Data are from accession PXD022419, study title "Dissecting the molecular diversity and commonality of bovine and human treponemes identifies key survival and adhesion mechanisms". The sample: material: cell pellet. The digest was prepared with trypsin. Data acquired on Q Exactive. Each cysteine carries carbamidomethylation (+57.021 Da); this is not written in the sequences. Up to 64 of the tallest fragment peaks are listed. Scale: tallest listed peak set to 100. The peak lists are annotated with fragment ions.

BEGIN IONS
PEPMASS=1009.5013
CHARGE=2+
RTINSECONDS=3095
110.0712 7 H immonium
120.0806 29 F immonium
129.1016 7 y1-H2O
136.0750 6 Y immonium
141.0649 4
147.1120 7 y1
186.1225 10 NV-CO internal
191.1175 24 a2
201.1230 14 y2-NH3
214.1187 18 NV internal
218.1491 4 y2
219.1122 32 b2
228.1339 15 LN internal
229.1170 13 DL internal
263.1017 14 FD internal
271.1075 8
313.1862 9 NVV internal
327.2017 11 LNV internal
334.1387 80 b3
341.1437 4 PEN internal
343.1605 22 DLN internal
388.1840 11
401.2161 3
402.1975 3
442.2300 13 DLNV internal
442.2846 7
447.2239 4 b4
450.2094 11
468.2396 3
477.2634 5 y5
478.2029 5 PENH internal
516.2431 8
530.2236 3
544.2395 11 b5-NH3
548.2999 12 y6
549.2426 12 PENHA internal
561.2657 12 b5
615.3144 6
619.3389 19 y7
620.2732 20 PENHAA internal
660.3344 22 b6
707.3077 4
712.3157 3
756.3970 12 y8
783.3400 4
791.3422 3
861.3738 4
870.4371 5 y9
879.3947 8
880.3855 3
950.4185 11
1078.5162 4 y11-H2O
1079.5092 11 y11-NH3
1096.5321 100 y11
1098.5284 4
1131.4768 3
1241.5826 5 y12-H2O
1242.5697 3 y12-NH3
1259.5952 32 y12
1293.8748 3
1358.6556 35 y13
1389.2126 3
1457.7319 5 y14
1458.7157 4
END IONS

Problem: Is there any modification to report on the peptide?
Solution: No, none.

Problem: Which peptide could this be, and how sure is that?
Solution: AFDLNVVYPENHAASTAAK, 0.99

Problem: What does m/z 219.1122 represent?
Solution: The peak at m/z 219.1122 is assigned to b2, which represents the first 2 residues (AF), charge 1+.

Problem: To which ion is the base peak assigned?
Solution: That's y11 at m/z 1096.5321, in other words the last 11 residues (PENHAASTAAK), charge 1+.